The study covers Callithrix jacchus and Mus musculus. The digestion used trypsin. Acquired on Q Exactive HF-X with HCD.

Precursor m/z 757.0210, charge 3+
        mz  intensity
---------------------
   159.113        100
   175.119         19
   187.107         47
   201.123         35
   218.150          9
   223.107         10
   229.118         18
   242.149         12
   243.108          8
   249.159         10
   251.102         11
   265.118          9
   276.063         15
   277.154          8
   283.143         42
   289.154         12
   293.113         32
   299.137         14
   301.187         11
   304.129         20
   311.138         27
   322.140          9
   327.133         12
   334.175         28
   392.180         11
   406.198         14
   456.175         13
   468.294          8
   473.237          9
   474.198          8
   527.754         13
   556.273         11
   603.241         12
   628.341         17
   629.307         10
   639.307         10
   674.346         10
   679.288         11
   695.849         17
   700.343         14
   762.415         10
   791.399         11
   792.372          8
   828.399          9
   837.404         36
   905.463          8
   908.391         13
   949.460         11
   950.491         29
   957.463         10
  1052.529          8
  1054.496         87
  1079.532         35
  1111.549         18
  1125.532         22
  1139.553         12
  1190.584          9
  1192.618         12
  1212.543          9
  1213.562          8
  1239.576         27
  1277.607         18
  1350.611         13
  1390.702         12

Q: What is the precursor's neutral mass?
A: It is 2268.041 Da, since (m/z − 1.00728) × 3 gives that value.

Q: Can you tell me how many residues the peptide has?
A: Peptide length = 19 residues.

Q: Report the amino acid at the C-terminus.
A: Residue: lysine (K).

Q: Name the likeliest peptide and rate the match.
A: SVFYYEIQNAPEQAC(+58.01)HLAK
Match confidence: 99%

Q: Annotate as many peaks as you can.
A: 159.11 = a_2, 1054.50 = y_9, 187.11 = b_2, 201.12 = y_2-NH3, 334.18 = b_3, 1239.58 = y_11, 1125.53 = y_10, 700.34 = y_6, 406.20 = YEI internal, 456.18 = YYE internal, 1350.61 = y_12-NH3, 527.75 = y_9++, 603.24 = FYYE internal, 629.31 = y_5, 828.40 = y_7, 218.15 = y_2, 474.20 = FYY internal, 468.29 = y_4

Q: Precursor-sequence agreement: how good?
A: The m/z should be 757.0246 in theory, so the error is -4.8 ppm.

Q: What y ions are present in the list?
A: y2, y4, y5, y6, y7, y9, y10 and y11.

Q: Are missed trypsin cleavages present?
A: It has none.

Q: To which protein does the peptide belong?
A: 14-3-3 protein gamma (Ywhag, P61982, Mus musculus), residues 180 to 198.